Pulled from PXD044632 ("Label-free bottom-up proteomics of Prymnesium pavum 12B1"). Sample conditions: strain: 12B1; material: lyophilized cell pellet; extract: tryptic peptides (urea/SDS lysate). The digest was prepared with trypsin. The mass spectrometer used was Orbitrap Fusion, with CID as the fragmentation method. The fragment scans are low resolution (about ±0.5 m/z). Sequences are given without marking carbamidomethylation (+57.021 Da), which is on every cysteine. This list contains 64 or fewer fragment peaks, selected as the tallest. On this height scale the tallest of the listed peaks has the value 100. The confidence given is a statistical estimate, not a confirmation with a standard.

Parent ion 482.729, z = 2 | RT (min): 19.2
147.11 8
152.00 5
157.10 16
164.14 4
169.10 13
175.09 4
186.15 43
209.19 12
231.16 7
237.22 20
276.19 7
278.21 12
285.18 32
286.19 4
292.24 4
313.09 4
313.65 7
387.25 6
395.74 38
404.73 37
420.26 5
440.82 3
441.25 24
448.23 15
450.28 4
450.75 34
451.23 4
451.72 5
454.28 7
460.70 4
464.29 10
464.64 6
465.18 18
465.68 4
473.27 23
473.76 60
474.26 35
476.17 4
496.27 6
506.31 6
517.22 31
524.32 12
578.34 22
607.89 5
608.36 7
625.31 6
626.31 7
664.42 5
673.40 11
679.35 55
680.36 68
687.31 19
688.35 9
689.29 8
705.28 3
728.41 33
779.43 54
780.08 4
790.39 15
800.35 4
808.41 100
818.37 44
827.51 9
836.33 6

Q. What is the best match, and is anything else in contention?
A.
- GVETHYMK (confidence 0.99)

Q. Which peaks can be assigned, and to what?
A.
147.11  y(1)
157.10  b(2)
278.21  y(2)
286.19  b(3)
387.25  b(4)
404.73  y(6)^2+
441.25  y(3)
454.28  y(7)^2+
473.76  p-H2O^2+
496.27  a(5)
506.31  b(5)-H2O
524.32  b(5)
578.34  y(4)
679.35  y(5)
687.31  b(6)
688.35  b(6) M+1
790.39  y(6)-H2O or a(7)
800.35  b(7)-H2O
808.41  y(6)
818.37  b(7)

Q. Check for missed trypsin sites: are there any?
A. No site was missed.